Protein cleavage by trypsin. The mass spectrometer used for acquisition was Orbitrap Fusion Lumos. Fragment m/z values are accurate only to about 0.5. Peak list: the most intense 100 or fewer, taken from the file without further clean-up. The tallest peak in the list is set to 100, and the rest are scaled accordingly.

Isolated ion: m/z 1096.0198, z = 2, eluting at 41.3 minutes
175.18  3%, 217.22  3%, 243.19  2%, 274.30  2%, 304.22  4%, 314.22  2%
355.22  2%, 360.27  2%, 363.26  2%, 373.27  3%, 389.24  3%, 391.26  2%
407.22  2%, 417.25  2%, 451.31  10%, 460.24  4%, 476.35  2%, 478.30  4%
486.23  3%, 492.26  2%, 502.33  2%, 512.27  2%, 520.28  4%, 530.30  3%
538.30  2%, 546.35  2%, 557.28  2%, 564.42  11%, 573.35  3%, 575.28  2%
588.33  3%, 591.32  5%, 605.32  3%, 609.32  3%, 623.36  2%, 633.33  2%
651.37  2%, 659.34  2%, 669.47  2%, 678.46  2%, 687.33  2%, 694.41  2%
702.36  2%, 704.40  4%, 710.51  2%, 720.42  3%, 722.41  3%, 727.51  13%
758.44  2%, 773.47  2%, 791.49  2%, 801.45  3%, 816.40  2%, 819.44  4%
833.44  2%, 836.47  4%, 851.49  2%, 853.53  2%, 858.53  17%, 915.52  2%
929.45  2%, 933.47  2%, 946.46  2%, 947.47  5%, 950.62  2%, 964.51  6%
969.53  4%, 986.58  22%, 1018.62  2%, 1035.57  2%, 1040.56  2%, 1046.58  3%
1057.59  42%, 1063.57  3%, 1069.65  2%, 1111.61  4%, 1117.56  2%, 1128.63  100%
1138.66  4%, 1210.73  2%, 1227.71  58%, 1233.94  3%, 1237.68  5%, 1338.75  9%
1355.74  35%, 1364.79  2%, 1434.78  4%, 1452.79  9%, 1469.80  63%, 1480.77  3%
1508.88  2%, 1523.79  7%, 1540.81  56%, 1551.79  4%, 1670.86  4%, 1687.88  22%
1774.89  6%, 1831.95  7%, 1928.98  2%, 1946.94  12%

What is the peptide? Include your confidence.
IMDGSFANQVAAQMYLFER (99%)

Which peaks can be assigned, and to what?
175.18 → y1
304.22 → y2
451.31 → y3
564.42 → y4
727.51 → y5
858.53 → y6
986.58 → y7
1057.59 → y8
1128.63 → y9
1227.71 → y10
1355.74 → y11
1469.80 → y12
1540.81 → y13
1687.88 → y14
1774.89 → y15
1831.95 → y16
1946.94 → y17
360.27 → b3
417.25 → b4
651.37 → b6
722.41 → b7
836.47 → b8
964.51 → b9
1063.57 → b10
969.53 → y7-NH3
1111.61 → y9-NH3
1210.73 → y10-NH3
1338.75 → y11-NH3
1452.79 → y12-NH3
1523.79 → y13-NH3
1670.86 → y14-NH3
1928.98 → y17-H2O
486.23 → b5-H2O
633.33 → b6-H2O
704.40 → b7-H2O
819.44 → b8-NH3
946.46 → b9-H2O
947.47 → b9-NH3
1046.58 → b10-NH3
1117.56 → b11-NH3
217.22 → a2
389.24 → a4
623.36 → a6

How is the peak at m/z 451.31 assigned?
That peak, m/z 451.31, is y3: the last 3 residues (FER), charge 1+.

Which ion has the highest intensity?
The ion at m/z 1128.63 is y9, corresponding to the last 9 residues (AAQMYLFER), charge 1+.

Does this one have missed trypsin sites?
It has none.